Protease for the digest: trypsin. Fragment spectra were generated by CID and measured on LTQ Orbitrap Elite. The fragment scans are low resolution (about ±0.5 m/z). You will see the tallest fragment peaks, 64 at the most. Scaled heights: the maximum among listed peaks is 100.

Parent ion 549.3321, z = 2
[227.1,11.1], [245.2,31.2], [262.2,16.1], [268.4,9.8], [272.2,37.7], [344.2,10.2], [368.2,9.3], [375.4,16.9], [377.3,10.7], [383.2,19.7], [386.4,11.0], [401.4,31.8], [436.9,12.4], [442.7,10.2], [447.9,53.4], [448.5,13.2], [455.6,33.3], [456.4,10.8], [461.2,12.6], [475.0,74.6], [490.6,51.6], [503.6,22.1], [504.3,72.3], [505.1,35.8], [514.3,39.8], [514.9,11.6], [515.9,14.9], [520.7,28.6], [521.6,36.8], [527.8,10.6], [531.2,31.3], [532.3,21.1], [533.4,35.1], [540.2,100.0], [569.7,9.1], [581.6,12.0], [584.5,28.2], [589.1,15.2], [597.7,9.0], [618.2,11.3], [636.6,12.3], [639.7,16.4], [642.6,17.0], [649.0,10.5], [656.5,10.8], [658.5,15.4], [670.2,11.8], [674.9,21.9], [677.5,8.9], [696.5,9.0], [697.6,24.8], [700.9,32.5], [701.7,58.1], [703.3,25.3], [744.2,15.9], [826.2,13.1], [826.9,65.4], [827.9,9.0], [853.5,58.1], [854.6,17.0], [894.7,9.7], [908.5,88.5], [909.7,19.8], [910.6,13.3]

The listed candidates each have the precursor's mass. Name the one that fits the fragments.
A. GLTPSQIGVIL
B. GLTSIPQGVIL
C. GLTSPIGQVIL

Candidate A, GLTPSQIGVIL. Ion matches (b and y): 11 for A, 8 for B and 8 for C.

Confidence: 0.98
Explained peaks:
540.2 precursor-H2O++
853.5 b9
514.3 y5
272.2 b3
401.4 y4
245.2 y2
584.5 b6
697.6 b7
854.6 b9 iso1
642.6 y6
344.2 y3